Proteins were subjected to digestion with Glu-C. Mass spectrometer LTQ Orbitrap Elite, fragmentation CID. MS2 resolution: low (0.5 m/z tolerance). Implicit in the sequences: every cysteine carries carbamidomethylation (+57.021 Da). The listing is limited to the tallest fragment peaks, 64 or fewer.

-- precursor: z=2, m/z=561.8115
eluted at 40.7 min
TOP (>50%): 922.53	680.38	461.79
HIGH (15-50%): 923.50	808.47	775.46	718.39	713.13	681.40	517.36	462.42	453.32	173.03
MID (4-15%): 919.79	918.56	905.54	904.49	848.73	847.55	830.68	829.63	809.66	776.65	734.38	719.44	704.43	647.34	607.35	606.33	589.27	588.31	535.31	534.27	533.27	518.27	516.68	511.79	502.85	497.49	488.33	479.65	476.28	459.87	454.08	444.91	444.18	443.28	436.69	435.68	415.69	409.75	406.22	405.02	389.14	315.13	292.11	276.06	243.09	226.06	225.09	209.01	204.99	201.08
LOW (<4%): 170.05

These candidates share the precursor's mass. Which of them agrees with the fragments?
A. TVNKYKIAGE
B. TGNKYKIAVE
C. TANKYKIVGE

A, namely TVNKYKIAGE. Number of matched b and y ions: 19 for A, 2 for B and 8 for C.

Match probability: 99%
Labelled peaks:
- 680.38: y(6)
- 461.79: y(8)^2+
- 922.53: y(8)
- 173.03: a(2)
- 923.50: y(8) isotope
- 517.36: y(5)
- 681.40: y(6) isotope
- 808.47: y(7)
- 201.08: b(2)
- 847.55: b(7)
- 918.56: b(8)
- 511.79: y(9)^2+
- 606.33: b(5)
- 204.99: y(2)
- 405.02: y(7)^2+
- 389.14: y(4)
- 443.28: b(4)
- 276.06: y(3)
- 518.27: y(5) isotope
- 809.66: y(7) isotope
- 734.38: b(6)
- 848.73: b(7) isotope
- 905.54: y(8)-17
- 315.13: b(3)
- 588.31: b(5)-18
- 904.49: y(8)-18
- 607.35: b(5) isotope